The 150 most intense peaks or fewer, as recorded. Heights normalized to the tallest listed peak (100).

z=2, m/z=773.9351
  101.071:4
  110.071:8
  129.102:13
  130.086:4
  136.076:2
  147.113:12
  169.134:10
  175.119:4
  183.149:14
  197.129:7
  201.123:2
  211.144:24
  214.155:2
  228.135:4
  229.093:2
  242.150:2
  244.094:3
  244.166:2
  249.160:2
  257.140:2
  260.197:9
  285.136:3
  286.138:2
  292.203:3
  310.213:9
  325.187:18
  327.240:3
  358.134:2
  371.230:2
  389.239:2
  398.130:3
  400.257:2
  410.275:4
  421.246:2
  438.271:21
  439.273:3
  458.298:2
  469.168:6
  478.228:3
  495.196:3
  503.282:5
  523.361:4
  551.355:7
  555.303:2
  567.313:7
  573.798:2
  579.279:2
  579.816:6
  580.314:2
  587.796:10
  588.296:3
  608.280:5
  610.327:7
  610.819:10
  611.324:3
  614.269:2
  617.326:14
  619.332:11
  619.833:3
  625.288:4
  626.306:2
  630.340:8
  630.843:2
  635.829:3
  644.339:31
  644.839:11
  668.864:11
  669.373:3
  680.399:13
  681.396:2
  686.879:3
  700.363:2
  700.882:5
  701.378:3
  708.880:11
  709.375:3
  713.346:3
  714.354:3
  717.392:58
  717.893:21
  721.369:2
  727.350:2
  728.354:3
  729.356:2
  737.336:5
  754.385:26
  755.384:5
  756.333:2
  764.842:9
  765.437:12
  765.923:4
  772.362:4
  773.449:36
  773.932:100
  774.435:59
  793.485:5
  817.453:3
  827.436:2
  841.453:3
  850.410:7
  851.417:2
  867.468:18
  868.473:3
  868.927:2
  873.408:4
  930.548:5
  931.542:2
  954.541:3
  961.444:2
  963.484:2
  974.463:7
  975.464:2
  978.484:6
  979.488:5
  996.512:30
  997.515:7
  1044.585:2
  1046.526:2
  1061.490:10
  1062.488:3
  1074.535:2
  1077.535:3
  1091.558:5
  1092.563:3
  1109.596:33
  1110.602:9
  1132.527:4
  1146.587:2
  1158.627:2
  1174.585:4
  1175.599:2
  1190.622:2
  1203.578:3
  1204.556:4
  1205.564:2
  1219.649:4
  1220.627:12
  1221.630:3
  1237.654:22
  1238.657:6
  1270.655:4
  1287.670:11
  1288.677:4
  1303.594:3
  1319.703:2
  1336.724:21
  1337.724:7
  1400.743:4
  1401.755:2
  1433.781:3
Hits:
1. LPVQLEIHNNEIK 0.99
Modifications: none; Calculated mass: 1545.8515 Da; Error: +2.7 ppm; Bonds covered: 12 of 12; Source protein: Alpha,alpha-trehalose-phosphate synthase (Celly_2540, F0RIL3); Organism: Cellulophaga lytica; Measured neutral mass: 1545.856 Da
Identified fragments: 101.071 -> imm Q, 110.071 -> imm H, 129.102 -> y1-H2O+, 130.086 -> y1-NH3+, 147.113 -> y1+, 169.134 -> PV-CO internal, 183.149 -> a2+, 197.129 -> PV internal, 211.144 -> b2+, 214.155 -> QL-CO internal, 228.135 -> VQ internal, 229.093 -> NN internal, 242.150 -> QL internal, 244.094 -> NE internal, 260.197 -> y2+, 292.203 -> b3-H2O+, 310.213 -> b3+, 325.187 -> PVQ internal, 358.134 -> NNE internal, 371.230 -> y3-H2O+, 389.239 -> y3+, 410.275 -> a4+, 421.246 -> b4-NH3+, 438.271 -> b4+, 439.273 -> b4+ isotope, 495.196 -> HNNE internal, 503.282 -> y4+, 523.361 -> a5+, 551.355 -> b5+, 555.303 -> y9++, 567.313 -> PVQLE internal, 579.816 -> b10++, 580.314 -> b10++ isotope, 610.327 -> y10-H2O++, 610.819 -> y10-NH3++, 611.324 -> y10-NH3++ isotope, 617.326 -> y5+, 619.332 -> y10++, 619.833 -> y10++ isotope, 635.829 -> b11-NH3++, 644.339 -> b11++, 644.839 -> b11++ isotope, 668.864 -> y11++, 680.399 -> b6+, 681.396 -> b6+ isotope, 700.882 -> b12++, 701.378 -> b12++ isotope, 708.880 -> y12-NH3++, 709.375 -> y12-NH3++ isotope, 717.392 -> y12++, 717.893 -> y12++ isotope, 754.385 -> y6+, 755.384 -> y6+ isotope, 773.932 -> parent++, 774.435 -> parent++ isotope, 793.485 -> b7+, 867.468 -> y7+, 868.473 -> y7+ isotope, 930.548 -> b8+, 996.512 -> y8+, 997.515 -> y8+ isotope, 1044.585 -> b9+, 1109.596 -> y9+, 1110.602 -> y9+ isotope, 1158.627 -> b10+, 1219.649 -> y10-H2O+, 1220.627 -> y10-NH3+, 1221.630 -> y10-NH3+ isotope, 1237.654 -> y10+, 1238.657 -> y10+ isotope, 1270.655 -> b11-NH3+, 1287.670 -> b11+, 1288.677 -> b11+ isotope, 1319.703 -> y11-NH3+, 1336.724 -> y11+, 1337.724 -> y11+ isotope, 1400.743 -> b12+, 1401.755 -> b12+ isotope, 1433.781 -> y12+

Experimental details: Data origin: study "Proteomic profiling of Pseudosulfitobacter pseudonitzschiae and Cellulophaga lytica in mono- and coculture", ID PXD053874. The study covers Cellulophaga lytica and Pseudosulfitobacter pseudonitzschiae. Recorded for this sample: material: cells from agar colonies; medium: RMAR agar (1.2% agar). Protease used: trypsin. Precursors were fragmented using HCD; instrument: Orbitrap Exploris 480.